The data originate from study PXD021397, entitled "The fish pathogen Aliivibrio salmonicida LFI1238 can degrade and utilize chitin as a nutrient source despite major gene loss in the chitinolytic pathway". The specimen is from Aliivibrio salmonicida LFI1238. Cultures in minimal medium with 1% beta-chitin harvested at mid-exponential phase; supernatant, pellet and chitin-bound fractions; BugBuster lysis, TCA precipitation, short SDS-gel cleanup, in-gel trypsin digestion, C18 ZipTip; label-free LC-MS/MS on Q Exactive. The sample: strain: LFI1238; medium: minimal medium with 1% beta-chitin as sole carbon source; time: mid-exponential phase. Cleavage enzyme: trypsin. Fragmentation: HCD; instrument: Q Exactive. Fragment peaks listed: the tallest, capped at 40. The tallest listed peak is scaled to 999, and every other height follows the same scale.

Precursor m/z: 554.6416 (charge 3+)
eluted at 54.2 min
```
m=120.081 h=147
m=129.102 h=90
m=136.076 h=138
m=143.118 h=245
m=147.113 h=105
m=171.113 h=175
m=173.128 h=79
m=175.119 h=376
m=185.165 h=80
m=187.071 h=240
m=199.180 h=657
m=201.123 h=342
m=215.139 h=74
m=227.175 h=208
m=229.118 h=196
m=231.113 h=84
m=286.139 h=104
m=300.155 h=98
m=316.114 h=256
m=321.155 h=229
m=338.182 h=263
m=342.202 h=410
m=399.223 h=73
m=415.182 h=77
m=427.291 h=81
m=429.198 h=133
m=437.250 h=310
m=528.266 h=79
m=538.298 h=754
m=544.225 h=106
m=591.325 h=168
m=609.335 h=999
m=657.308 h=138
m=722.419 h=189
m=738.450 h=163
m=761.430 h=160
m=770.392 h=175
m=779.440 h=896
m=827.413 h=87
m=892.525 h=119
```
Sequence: LIDIGEEIGLATVYR
Confidence: 99%
Modifications: none | Molecular formula: C75H124N18O24 | Neutral mass: 1660.903 Da
Identified fragments: 609.335 y5+; 779.440 y7+; 538.298 y4+; 199.180 a2+; 342.202 b3+; 175.119 y1+; 201.123 int. TV; 437.250 y3+; 338.182 y2+; 316.114 int. GEE; 143.118 int. IG-CO; 187.071 int. GE; 321.155 y2-NH3+; 227.175 b2+; 229.118 int. ID; 722.419 y6+; 171.113 int. IG; 770.392 b7+; 591.325 y5-H2O+; 761.430 y7-H2O+; 136.076 Y immonium; 429.198 int. IGEE; 892.525 y8+; 286.139 int. DIG; 300.155 int. IGE; 173.128 int. TV-CO; 415.182 int. DIGE; 399.223 int. IDIG